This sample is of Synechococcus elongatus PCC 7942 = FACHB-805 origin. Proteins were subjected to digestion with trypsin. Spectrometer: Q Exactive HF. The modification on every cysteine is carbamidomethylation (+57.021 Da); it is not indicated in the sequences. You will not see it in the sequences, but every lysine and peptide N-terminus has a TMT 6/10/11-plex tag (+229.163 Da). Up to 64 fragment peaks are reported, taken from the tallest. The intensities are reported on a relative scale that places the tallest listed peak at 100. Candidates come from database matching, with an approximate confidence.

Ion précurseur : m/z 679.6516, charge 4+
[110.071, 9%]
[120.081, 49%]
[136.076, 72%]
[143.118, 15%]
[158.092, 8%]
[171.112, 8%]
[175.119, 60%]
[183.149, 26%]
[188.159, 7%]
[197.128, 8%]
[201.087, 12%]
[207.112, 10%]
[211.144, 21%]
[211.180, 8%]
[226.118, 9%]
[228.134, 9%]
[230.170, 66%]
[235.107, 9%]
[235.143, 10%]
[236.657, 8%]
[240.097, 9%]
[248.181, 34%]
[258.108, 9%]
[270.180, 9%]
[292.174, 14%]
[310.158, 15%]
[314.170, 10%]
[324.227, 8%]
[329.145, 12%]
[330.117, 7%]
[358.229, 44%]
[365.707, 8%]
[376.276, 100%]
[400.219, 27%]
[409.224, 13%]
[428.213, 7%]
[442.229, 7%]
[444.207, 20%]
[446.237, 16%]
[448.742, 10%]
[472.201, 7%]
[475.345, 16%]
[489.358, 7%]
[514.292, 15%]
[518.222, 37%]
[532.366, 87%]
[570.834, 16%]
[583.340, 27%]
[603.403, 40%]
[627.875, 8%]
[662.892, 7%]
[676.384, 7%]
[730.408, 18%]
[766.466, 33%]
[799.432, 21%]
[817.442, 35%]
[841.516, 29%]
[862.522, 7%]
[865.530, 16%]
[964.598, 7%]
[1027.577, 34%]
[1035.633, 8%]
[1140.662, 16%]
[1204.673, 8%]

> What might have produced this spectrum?
QPQFSPLILAEQVAVVYAGVK [99%]

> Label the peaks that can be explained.
  376.276 y1
  475.345 y2
  532.366 y3
  603.403 y4
  766.466 y5
  865.530 y6
  964.598 y7
  1035.633 y8
  358.229 b1
  583.340 b3
  730.408 b4
  817.442 b5
  1027.577 b7
  1140.662 b8
  799.432 b5-H2O
  143.118 internal-VA-CO
  171.112 internal-VA
  183.149 internal-PL-CO
  201.087 internal-AE
  207.112 internal-FS-CO
  211.144 internal-PL
  226.118 internal-PQ
  228.134 internal-QV
  235.107 internal-FS
  240.097 internal-EQ-H2O
  258.108 internal-EQ
  270.180 internal-VAV
  314.170 internal-LAE
  324.227 internal-PLI
  329.145 internal-AEQ
  428.213 internal-AEQV
  442.229 internal-LAEQ
  120.081 Imm-F
  136.076 Imm-Y
  230.170 tag ion

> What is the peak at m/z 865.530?
You are looking at y6 at m/z 865.530, which corresponds to the last 6 residues (VYAGVK), charge 1+.

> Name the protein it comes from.
ATP synthase subunit alpha (atpA, Q31RF1), residues 423 to 443; number of other genes with the same peptide: 1.

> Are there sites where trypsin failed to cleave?
Count: 0.